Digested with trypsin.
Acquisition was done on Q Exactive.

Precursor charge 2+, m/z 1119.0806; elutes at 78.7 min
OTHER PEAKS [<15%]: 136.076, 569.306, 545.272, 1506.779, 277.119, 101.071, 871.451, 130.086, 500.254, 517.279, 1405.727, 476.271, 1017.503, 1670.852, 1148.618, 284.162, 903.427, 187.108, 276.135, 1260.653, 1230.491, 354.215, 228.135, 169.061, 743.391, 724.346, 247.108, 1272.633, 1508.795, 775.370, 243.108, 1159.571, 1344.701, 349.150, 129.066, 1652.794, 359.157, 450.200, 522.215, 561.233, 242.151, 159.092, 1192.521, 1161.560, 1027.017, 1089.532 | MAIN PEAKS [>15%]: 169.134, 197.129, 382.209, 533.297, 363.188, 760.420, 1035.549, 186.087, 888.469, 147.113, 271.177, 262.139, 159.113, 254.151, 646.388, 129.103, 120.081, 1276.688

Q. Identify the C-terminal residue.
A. The residue is lysine (K).

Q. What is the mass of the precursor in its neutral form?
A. From (m/z − 1.00728) × 2 we get 2236.147 Da.

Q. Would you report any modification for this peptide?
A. No modification to report.

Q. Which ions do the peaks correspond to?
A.
147.113: y1
262.139: y2
363.188: y3
476.271: y4
533.297: y5
646.388: y6
760.420: y7
888.469: y8
1035.549: y9
1148.618: y10
1276.688: y11
1405.727: y12
1506.779: y13
187.108: b2
284.162: b3
1089.532: b10
129.103: y1-H2O
130.086: y1-NH3
743.391: y7-NH3
871.451: y8-NH3
1652.794: y14-NH3
1017.503: y18-NH3 2+
159.113: a2
169.134: VP-CO internal
186.087: GQ internal
197.129: VP internal
228.135: NL internal
242.151: QI internal
243.108: QN internal
254.151: PVG internal
276.135: FQ internal
349.150: GQY internal
359.157: TEQ internal
382.209: PVGQ internal
450.200: GQYT internal
517.279: QIFQ internal
545.272: PVGQY internal
101.071: Imm-Q
120.081: Imm-F
136.076: Imm-Y

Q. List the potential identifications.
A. SVPVGQYTEQIFQNLGLTDK (prob. 0.99)

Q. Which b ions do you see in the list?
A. b2, b3 and b10.

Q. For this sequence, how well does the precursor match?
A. Theoretical m/z 1119.0761; mass error +4.1 ppm.

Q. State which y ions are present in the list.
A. y1, y2, y3, y4, y5, y6, y7, y8, y9, y10, y11, y12 and y13.